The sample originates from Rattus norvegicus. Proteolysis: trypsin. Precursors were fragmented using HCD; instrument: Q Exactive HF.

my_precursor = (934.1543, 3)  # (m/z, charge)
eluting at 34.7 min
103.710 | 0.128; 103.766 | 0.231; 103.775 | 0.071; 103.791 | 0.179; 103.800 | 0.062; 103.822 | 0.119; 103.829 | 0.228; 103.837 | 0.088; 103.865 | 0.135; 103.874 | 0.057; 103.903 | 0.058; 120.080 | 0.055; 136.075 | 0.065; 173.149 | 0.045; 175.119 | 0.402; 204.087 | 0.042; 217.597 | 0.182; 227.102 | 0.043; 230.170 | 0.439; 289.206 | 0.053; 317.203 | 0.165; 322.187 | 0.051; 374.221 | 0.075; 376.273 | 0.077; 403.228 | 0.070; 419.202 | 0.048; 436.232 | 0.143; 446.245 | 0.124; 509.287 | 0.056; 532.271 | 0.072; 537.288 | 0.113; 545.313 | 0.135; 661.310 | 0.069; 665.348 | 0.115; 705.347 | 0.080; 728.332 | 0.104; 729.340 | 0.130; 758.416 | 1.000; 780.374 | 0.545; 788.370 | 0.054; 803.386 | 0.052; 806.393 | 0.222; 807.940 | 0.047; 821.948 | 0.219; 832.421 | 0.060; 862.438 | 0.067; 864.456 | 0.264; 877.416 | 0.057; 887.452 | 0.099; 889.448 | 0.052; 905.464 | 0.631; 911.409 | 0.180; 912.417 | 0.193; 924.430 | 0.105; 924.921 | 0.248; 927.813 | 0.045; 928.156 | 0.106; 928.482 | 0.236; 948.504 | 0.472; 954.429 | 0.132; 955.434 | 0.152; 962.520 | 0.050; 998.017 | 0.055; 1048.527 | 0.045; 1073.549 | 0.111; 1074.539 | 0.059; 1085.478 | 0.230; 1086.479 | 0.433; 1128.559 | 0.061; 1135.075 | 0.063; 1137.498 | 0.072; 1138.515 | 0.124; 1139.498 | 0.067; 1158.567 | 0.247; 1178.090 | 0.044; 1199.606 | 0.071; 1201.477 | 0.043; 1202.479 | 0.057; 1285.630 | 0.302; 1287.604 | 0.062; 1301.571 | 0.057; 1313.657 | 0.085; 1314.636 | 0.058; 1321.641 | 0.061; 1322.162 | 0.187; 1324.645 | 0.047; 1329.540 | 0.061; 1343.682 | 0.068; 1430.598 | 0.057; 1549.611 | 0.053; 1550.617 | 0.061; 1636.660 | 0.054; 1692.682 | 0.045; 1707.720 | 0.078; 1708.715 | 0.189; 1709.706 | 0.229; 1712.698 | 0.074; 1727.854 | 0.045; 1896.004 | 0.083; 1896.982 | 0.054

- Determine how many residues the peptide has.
  It contains 21 residues.

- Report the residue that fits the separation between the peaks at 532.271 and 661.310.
  With a residue mass of 129.043, glutamate (E) matches the gap of 129.039.

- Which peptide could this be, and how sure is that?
  #1 (tmt)-SEVC(cam)TVPAPDK(tmt)PALSEEEVER (prob. 99%)

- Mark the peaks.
  175.119 -> y1; 230.170 -> tag ion; 289.206 -> a1; 317.203 -> b1; 403.228 -> y3; 446.245 -> b2; 532.271 -> y4; 545.313 -> b3; 661.310 -> y5; 705.347 -> b4; 758.416 -> y11^2; 788.370 -> b5-H2O; 806.393 -> b5; 821.948 -> b11^2; 864.456 -> y13^2; 887.452 -> b6-H2O; 905.464 -> b6; 928.156 -> parent-H2O^3; 928.482 -> parent-NH3^3; 948.504 -> y15^2; 962.520 -> b14^2; 998.017 -> y16^2; 1073.549 -> b8; 1128.559 -> y18^2; 1135.075 -> b17^2; 1158.567 -> y10; 1178.090 -> y19^2; 1199.606 -> b18^2; 1285.630 -> b10; 1313.657 -> b20^2; 1896.004 -> y15
Probable second peptide in the scan: (tmt)-SGYQDMPEYENFR (2+, m/z 932.92): 322.187 -> y2; 374.221 -> b2; 436.232 -> y3; 537.288 -> b3; 665.348 -> b4; 728.332 -> y5; 780.374 -> b5; 911.409 -> b6; 954.429 -> y7; 1085.478 -> y8